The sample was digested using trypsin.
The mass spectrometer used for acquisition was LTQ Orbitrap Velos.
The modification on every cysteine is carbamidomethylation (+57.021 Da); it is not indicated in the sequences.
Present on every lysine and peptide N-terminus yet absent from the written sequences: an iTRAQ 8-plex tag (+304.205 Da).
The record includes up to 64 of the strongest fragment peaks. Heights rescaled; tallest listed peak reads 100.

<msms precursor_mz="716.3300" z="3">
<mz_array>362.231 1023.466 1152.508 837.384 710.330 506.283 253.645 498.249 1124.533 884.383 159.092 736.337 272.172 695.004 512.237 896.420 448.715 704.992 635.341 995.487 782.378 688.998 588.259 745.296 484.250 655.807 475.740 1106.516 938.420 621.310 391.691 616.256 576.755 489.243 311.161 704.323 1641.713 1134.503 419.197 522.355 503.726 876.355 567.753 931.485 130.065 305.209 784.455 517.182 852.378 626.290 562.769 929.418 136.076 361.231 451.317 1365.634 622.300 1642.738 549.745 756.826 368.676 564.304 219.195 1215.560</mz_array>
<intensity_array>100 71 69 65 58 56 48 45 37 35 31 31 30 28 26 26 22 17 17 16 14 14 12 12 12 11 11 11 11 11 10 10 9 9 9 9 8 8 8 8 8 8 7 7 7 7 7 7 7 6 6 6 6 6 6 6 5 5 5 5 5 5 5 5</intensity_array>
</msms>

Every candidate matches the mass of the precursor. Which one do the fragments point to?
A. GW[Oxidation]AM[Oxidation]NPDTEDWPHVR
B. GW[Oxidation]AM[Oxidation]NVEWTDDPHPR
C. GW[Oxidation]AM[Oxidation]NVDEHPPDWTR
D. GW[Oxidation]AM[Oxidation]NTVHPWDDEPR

B
Tally of matched b and y ions: 8 for A, 25 for B, 11 for C and 10 for D.

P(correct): 0.90
Identified fragments:
362.231,b1
1023.466,y8
1152.508,y9
837.384,y7
710.330,prec-H2O+++
506.283,y4
253.645,y4++
1124.533,b7
884.383,y14-H2O++
159.092,immonium W
736.337,y6
272.172,y2
695.004,prec-CH4SO+++
512.237,y8++
896.420,b5
635.341,b3
995.487,b6
782.378,b4
1106.516,b7-H2O
938.420,b13++
621.310,y5
576.755,y9++
311.161,y5++
1641.713,b11
1134.503,y9-H2O
419.197,y7++
503.726,y8-NH3++
567.753,y9-H2O++
626.290,y10++
929.418,b13-H2O++
1365.634,y11
756.826,y12++
368.676,y6++
564.304,b2